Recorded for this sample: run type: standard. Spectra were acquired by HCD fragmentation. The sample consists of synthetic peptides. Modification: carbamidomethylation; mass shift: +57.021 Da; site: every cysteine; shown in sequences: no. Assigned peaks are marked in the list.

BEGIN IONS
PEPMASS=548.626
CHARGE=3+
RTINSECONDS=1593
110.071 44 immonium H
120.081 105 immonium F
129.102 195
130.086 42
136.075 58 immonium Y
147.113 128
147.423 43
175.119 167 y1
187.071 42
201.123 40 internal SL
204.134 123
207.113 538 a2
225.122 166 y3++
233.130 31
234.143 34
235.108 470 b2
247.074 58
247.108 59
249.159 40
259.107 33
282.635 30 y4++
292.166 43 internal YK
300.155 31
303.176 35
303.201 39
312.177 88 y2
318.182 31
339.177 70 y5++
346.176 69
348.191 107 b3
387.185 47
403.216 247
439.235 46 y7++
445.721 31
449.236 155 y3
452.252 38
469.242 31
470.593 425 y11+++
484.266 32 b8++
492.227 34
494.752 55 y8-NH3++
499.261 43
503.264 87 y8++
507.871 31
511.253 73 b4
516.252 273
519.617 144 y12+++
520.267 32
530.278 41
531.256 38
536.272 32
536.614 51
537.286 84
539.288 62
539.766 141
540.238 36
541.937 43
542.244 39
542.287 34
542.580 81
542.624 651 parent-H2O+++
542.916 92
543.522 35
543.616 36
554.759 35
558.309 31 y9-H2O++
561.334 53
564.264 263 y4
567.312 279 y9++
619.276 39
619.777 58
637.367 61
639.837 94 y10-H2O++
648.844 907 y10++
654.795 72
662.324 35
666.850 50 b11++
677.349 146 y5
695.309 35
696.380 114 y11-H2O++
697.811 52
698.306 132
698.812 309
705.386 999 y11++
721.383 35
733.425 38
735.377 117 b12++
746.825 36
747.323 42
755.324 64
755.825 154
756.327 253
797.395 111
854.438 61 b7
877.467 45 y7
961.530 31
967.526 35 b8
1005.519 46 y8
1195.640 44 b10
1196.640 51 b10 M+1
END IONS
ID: SFIYKQSLLDHHR (99%)
Precursor neutral mass: 1642.856 Da